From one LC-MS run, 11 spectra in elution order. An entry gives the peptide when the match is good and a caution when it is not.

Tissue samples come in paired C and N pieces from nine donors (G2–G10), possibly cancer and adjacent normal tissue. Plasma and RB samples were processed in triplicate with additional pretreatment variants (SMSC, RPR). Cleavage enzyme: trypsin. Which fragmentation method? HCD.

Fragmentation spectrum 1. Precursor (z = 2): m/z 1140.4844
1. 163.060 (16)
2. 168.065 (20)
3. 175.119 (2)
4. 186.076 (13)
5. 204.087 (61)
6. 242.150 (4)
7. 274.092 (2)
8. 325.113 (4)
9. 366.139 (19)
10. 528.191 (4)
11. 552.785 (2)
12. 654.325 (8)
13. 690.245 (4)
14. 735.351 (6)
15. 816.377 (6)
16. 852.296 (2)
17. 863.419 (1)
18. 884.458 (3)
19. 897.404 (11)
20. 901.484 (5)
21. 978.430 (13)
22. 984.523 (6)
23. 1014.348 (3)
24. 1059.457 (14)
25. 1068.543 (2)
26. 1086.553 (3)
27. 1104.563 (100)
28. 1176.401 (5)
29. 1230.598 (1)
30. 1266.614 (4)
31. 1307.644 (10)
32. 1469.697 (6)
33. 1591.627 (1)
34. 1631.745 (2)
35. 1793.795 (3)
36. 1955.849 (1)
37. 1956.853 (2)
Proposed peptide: LQLSNGN(+1378.48)R [good, 90%]
Cleavages seen: 2 of 7; Stretches of unproven order: L1-Q2, L3-N7
Fragment matches:
168.065	ox HexNAc-2H2O
175.119	y1
186.076	ox HexNAc-H2O
204.087	ox HexNAc
242.150	b2
366.139	ox HexHexNAc
528.191	ox Hex2HexNAc
552.785	Y1²⁺
654.325	Y2²⁺
735.351	Y3²⁺
816.377	Y4²⁺
897.404	Y5²⁺
901.484	Y0
1104.563	Y1
1307.644	Y2
1469.697	Y3
1631.745	Y4
1793.795	Y5

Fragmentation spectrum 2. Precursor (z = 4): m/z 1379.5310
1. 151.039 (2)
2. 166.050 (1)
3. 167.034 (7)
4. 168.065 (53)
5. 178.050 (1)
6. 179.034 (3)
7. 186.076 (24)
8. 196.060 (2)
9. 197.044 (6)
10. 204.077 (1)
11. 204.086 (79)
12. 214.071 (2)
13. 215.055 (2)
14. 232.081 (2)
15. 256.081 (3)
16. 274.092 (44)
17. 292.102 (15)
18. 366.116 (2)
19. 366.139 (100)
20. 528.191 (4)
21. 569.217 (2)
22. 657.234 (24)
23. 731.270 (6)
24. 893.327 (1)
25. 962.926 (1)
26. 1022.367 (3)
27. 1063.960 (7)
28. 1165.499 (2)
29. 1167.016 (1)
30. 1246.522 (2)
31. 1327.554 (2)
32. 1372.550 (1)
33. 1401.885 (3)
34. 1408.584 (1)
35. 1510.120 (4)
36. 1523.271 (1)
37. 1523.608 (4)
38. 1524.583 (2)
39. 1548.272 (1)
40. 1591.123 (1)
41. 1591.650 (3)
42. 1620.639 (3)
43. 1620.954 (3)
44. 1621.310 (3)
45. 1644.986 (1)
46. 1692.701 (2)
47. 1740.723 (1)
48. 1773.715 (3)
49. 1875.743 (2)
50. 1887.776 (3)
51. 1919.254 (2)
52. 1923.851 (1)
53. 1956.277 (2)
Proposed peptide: not identified

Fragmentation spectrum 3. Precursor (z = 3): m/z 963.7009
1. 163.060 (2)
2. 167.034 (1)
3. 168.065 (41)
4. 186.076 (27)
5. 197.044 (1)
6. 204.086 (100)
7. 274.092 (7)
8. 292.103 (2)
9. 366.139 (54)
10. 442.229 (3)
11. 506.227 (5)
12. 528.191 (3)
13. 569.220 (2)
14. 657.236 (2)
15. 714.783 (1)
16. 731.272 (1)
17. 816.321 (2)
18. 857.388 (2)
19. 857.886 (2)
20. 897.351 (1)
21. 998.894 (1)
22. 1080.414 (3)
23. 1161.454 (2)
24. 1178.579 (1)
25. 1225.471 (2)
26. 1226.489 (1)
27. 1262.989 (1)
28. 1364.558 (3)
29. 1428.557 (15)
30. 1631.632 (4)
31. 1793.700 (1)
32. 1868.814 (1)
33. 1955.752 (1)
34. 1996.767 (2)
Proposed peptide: unidentified

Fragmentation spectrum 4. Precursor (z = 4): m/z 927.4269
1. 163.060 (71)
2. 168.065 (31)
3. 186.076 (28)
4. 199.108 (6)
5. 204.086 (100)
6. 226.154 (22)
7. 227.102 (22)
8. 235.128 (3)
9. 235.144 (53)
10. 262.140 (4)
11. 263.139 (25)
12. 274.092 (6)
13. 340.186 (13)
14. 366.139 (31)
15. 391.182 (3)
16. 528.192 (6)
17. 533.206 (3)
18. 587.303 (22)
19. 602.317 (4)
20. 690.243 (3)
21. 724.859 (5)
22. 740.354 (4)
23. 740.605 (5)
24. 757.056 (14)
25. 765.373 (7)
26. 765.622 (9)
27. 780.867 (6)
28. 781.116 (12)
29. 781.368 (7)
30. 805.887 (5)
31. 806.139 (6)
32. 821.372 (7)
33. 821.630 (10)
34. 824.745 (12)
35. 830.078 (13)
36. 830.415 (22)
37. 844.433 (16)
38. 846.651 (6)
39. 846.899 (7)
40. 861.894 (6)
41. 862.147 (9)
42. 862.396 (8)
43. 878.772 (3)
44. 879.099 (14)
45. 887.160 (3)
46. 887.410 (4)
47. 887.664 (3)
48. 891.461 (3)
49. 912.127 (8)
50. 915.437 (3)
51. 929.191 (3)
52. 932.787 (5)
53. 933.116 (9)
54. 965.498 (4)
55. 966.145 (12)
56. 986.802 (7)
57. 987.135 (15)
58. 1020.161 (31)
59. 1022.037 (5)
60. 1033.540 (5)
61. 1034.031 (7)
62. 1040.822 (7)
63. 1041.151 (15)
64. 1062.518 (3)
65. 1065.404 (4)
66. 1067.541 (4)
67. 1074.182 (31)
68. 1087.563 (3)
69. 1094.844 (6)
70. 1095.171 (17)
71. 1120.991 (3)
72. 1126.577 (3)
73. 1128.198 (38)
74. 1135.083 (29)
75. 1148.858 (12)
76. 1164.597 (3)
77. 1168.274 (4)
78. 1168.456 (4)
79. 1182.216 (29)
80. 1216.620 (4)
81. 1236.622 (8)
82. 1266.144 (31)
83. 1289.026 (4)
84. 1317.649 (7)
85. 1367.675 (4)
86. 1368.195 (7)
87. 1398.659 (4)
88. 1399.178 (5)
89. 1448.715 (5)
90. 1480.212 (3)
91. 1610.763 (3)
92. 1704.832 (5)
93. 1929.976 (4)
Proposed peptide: VYPELPKPSISSN(+1378.48)NSKPVEDK [good, 90%]
Cleavages seen: 5 of 20; Stretches of unproven order: V1-Y2, P3-L5, P6-K16, P17-V18, D20-K21
Fragment matches:
168.065	ox HexNAc-2H2O
186.076	ox HexNAc-H2O
199.108	int(PE-CO)
204.086	ox HexNAc
226.154	int(PK)
227.102	int(PE)
235.144	a2
262.140	y2
263.139	b2
340.186	int(PEL)
366.139	ox HexHexNAc
391.182	y3
528.192	ox Hex2HexNAc
587.303	y5
602.317	b5
724.859	Y3⁴⁺
765.373	Y4⁴⁺
765.622	Y4⁴⁺ isotope
805.887	Y5⁴⁺
806.139	Y5⁴⁺ isotope
844.433	Y1³⁺
912.127	Y2³⁺
966.145	Y3³⁺
1020.161	Y4³⁺
1033.540	y19²⁺
1034.031	b19²⁺
1074.182	Y5³⁺
1164.597	Y0²⁺
1266.144	Y1²⁺
1367.675	Y2²⁺
1448.715	Y3²⁺
1610.763	Y5²⁺

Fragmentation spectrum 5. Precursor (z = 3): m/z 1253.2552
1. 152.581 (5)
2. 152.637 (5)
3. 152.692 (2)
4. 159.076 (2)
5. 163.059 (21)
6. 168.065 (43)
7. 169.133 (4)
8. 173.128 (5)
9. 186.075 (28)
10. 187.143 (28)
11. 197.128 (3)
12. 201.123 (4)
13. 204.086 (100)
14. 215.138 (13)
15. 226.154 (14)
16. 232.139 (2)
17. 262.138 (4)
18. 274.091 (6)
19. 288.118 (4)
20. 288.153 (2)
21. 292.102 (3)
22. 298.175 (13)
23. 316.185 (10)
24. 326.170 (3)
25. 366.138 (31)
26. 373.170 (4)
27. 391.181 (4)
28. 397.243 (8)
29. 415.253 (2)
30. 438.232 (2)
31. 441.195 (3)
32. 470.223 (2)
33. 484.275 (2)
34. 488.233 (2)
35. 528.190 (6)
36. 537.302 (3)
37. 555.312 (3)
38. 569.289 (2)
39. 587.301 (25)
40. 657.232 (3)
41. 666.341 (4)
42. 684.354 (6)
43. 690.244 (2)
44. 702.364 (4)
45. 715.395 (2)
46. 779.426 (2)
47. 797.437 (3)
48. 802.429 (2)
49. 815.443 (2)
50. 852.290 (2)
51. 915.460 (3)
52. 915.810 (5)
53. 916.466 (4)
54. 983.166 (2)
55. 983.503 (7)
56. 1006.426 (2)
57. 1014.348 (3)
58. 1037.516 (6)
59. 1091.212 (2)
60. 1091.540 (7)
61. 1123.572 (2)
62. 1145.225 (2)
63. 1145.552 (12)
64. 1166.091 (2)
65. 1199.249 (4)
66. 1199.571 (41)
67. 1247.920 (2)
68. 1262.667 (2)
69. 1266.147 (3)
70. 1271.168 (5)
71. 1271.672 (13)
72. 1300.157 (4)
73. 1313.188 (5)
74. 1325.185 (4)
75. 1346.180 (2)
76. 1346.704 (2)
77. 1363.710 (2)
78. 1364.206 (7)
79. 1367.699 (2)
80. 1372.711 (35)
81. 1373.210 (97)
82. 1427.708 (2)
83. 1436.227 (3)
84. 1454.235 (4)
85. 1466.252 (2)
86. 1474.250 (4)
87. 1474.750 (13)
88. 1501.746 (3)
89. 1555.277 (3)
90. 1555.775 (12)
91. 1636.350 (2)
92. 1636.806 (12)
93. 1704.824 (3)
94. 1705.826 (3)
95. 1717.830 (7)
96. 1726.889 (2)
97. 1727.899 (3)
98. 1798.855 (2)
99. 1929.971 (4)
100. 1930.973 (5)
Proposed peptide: TITVSAELPKPSISSN(+1216.42)NSKPVEDK [good, 90%]
Cleavages seen: 12 of 23; Stretches of unproven order: T1-I2, S5-E7, P9-K10, P11-N16, P20-V21, D23-K24
Fragment matches:
159.076	int(SA)
168.065	ox HexNAc-2H2O
173.128	int(TV-CO)
186.075	ox HexNAc-H2O
187.143	a2
197.128	b2-H2O
201.123	int(TV)
204.086	ox HexNAc
215.138	b2
226.154	int(PK)
262.138	y2
288.118	int(SAE)
288.153	int(TVS)
298.175	b3-H2O
316.185	b3
326.170	int(PVE)
366.138	ox HexHexNAc
373.170	y3-H2O
391.181	y3
397.243	b4-H2O
415.253	b4
441.195	int(PVED)
484.275	b5-H2O
528.190	ox Hex2HexNAc
555.312	b6-H2O
569.289	y5-H2O
587.301	y5
684.354	b7-H2O
702.364	b7
715.395	y6
797.437	b8-H2O
802.429	y7
815.443	b8
916.466	y8
983.166	Y2³⁺
983.503	Y2³⁺ isotope
1091.212	Y4³⁺
1145.225	Y5³⁺
1271.168	Y0²⁺
1271.672	Y0²⁺ isotope
1372.711	Y1²⁺
1373.210	Y1²⁺ isotope
1474.250	Y2²⁺
1501.746	y14
1555.277	Y3²⁺
1726.889	y16
1727.899	y16 isotope

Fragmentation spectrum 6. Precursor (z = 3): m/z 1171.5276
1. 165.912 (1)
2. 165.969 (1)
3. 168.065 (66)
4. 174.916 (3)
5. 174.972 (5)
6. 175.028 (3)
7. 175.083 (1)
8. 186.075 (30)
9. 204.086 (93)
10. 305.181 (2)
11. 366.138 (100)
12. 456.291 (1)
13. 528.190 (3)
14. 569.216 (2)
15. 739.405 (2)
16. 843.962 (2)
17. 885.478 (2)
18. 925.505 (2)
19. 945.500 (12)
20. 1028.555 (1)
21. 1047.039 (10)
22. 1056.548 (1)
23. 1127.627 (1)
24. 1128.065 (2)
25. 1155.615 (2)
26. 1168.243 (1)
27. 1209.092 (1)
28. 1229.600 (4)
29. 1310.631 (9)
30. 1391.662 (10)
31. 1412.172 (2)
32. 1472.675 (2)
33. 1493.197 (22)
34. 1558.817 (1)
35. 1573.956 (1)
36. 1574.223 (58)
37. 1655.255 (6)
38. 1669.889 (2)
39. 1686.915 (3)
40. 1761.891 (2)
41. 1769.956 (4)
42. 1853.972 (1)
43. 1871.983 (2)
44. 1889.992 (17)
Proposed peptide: VTVRPGESVMVN(+1825.66)ISAK [good, 90%]
Cleavages seen: 6 of 15; Stretches of unproven order: V1-R4, P5-E7, S8-V9, N12-I13, S14-K16
Fragment matches:
168.065	ox HexNAc-2H2O
186.075	ox HexNAc-H2O
204.086	ox HexNAc
305.181	y3
366.138	ox HexHexNAc
456.291	b4
528.190	ox Hex2HexNAc
739.405	b7
843.962	Y0²⁺
925.505	b9
945.500	Y1²⁺
1028.555	a10
1047.039	Y2²⁺
1056.548	b10
1128.065	Y3²⁺
1155.615	b11
1209.092	Y4²⁺
1686.915	Y0
1889.992	Y1

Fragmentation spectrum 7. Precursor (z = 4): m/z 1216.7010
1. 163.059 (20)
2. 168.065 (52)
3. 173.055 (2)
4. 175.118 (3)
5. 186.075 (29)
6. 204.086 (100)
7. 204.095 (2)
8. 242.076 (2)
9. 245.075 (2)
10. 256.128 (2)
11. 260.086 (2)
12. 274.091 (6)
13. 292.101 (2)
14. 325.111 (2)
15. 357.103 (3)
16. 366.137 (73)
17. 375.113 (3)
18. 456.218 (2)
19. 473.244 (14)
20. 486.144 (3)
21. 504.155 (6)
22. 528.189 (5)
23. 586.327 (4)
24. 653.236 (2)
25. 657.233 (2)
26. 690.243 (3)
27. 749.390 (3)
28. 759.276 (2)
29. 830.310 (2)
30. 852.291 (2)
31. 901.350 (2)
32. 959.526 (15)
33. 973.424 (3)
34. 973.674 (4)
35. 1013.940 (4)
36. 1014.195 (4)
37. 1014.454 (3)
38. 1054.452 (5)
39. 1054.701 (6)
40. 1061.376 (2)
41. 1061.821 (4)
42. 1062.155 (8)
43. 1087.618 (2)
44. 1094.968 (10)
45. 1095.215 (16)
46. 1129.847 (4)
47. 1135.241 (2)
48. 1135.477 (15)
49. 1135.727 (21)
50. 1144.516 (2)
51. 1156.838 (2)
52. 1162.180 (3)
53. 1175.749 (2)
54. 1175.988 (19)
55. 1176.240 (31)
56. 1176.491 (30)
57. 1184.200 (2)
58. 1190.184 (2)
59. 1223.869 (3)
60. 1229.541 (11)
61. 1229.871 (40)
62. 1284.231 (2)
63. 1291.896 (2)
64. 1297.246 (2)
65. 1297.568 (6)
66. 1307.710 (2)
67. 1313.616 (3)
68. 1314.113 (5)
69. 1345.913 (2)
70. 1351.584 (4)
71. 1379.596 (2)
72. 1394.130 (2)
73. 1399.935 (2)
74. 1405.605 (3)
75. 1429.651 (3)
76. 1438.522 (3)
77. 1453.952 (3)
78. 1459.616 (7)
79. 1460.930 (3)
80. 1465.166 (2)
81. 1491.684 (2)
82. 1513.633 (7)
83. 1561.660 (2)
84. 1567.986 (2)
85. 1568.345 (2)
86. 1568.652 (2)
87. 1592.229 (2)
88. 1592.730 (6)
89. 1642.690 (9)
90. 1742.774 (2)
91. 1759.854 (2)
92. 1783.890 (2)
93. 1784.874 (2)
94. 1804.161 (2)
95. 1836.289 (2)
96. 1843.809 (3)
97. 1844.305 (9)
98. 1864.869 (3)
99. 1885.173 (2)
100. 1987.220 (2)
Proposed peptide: no reliable match

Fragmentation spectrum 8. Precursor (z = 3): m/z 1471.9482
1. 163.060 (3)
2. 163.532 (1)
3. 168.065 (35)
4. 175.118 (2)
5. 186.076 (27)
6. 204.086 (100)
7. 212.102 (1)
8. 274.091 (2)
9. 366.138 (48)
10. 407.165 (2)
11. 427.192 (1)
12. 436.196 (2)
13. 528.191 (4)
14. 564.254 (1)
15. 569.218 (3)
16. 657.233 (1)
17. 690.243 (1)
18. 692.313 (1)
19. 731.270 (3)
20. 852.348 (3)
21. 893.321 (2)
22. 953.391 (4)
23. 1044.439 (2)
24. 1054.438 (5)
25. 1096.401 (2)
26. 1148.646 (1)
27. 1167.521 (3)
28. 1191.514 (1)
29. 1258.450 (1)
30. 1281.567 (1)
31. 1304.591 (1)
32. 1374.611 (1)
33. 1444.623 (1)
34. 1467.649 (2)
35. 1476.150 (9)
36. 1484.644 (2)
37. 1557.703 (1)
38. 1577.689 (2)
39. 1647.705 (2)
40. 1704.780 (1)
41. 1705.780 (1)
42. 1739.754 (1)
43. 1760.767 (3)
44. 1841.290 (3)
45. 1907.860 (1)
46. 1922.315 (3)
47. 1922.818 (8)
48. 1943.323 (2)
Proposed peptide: DVGSC(+57.02)PNSQVFLYN(+1663.61)LTTC(+57.02)QQTC(+57.02)R as its M+2 isotope [good, 90%]
Cleavages seen: 12 of 22; Stretches of unproven order: D1-V10, T21-C22
Fragment matches:
168.065	ox HexNAc-2H2O
175.118	y1
186.076	ox HexNAc-H2O
204.086	ox HexNAc
212.102	int(PN)
366.138	ox HexHexNAc
427.192	int(PNSQ)
436.196	y3
528.191	ox Hex2HexNAc
564.254	y4
692.313	y5
852.348	y6
953.391	y7
1044.439	b10
1054.438	y8
1167.521	y9
1191.514	b11
1281.567	y10
1304.591	b12
1374.611	Y0²⁺
1444.623	y11
1467.649	b13
1476.150	Y1²⁺
1557.703	y12
1577.689	Y2²⁺
1704.780	y13
1705.780	y13 isotope
1739.754	Y4²⁺

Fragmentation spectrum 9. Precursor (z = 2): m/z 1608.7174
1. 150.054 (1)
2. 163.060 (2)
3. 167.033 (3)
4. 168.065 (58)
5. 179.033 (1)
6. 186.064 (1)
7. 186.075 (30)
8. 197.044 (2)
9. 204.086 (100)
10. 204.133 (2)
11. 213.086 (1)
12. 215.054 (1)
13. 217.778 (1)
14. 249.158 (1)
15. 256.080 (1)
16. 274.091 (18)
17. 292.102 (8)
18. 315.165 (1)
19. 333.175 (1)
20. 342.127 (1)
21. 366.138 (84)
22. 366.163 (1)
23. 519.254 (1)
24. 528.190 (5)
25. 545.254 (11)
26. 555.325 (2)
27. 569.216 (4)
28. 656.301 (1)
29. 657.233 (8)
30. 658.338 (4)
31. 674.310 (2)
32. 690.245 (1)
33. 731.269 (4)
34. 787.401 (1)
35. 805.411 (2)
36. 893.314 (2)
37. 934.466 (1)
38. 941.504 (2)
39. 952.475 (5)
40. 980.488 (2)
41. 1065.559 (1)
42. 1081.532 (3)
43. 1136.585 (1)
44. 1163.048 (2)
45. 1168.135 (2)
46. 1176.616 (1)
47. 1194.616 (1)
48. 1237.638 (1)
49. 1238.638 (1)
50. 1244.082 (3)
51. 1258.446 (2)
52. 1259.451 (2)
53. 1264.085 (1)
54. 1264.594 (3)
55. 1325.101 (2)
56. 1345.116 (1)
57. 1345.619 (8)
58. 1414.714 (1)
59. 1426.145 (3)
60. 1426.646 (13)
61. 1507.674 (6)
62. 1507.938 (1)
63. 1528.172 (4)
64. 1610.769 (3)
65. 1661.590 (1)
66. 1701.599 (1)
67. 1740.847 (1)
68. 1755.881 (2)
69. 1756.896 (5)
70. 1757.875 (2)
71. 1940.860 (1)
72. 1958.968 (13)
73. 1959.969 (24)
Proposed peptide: YLGNATAIFFLPDEGK, glycosylated (about 1461 Da of glycan, composition uncertain) [good, 90%]
Fragment matches:
168.065	ox HexNAc-2H2O
186.075	ox HexNAc-H2O
204.086	ox HexNAc
204.133	y2
213.086	int(PD)
249.158	a2
315.165	y3-H2O
333.175	y3
342.127	int(PDE)
366.138	ox HexHexNAc
519.254	b5
528.190	ox Hex2HexNAc
545.254	y5
658.338	y6
674.310	b7-NH3
787.401	b8-NH3
805.411	y7
934.466	b9-NH3
952.475	y8
1065.559	y9
1081.532	b10-NH3
1136.585	y10
1194.616	b11-NH3
1237.638	y11
1238.638	y11 isotope
1755.881	Y0
1958.968	Y1
1959.969	Y1 isotope

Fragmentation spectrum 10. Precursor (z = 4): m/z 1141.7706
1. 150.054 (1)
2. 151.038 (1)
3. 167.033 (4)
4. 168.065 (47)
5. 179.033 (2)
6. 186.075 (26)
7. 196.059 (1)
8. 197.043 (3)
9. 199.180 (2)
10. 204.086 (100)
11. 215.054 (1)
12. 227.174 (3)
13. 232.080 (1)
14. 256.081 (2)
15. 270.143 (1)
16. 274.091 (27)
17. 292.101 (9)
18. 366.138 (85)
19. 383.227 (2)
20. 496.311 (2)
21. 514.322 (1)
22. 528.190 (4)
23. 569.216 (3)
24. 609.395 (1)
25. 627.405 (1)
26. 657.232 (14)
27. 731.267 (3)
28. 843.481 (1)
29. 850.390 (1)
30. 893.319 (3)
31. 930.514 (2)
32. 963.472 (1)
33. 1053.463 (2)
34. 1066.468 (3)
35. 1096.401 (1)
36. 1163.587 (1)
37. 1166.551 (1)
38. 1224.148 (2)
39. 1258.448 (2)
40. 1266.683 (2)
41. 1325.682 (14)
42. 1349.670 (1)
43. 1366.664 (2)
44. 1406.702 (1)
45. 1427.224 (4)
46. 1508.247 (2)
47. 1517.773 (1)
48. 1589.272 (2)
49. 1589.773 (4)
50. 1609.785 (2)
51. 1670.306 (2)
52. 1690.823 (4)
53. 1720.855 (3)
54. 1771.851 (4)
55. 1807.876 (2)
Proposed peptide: LLISSLSESPASVSILSQADN(+2116.76)TSK [good, 90%]
Cleavages seen: 8 of 23; Stretches of unproven order: I3-S5, S7-E8, P10-V13, S14-I15, S17-K24
Fragment matches:
168.065	ox HexNAc-2H2O
186.075	ox HexNAc-H2O
199.180	a2
204.086	ox HexNAc
227.174	b2
274.091	ox NeuAc-H2O
292.101	ox NeuAc
366.138	ox HexHexNAc
496.311	b5-H2O
514.322	b5
528.190	ox Hex2HexNAc
609.395	b6-H2O
627.405	b6
657.232	ox HexHexNAcNeuAc
843.481	b8
850.390	y8
930.514	b9
963.472	y9
1163.587	y11
1224.148	Y0²⁺
1266.683	b13-H2O
1325.682	Y1²⁺
1427.224	Y2²⁺
1508.247	Y3²⁺
1517.773	y15
1589.272	Y4²⁺
1589.773	Y4²⁺ isotope
1670.306	Y5²⁺

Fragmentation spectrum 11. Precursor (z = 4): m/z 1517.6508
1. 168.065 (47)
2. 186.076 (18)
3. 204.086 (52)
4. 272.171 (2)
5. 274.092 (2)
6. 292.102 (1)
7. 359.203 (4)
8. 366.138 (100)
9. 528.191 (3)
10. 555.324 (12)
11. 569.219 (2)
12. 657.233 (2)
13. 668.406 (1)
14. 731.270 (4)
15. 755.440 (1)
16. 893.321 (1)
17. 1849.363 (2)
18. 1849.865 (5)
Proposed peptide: unknown